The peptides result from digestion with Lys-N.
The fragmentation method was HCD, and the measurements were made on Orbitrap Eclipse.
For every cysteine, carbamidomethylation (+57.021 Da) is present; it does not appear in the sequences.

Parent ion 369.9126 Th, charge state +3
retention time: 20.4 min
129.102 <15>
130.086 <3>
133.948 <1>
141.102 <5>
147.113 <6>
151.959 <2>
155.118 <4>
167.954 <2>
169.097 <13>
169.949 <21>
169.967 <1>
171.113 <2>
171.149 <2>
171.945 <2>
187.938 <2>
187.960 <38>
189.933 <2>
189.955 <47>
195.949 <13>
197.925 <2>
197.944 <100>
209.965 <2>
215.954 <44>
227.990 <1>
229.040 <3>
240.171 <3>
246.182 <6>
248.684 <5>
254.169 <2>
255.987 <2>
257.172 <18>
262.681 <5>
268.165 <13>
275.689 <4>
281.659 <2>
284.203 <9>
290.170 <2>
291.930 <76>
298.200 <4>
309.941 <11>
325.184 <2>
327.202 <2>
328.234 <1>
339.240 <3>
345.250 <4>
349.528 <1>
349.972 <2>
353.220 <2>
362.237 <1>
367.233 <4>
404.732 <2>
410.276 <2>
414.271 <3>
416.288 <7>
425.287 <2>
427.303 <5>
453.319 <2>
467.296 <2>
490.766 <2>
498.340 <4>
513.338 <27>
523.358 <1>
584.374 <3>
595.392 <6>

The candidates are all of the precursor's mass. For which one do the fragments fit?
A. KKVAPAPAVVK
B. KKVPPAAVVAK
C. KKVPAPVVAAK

The answer is A. The matched b and y ions number 12 for A, 5 for B and 6 for C.

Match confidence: high, 99%
Peak assignments: 147.113 y1+, 246.182 y2+, 345.250 y3+, 416.288 y4+, 513.338 y5+, 257.172 y5++, 584.374 y6+, 129.102 b2++, 427.303 b4+, 262.681 b5++, 595.392 b6+, 298.200 b6++, 130.086 y1-NH3+, 240.171 b2-NH3+, 339.240 b3-NH3+, 410.276 b4-NH3+, 254.169 b5-NH3++, 268.165 int VAP, 367.233 int PAVV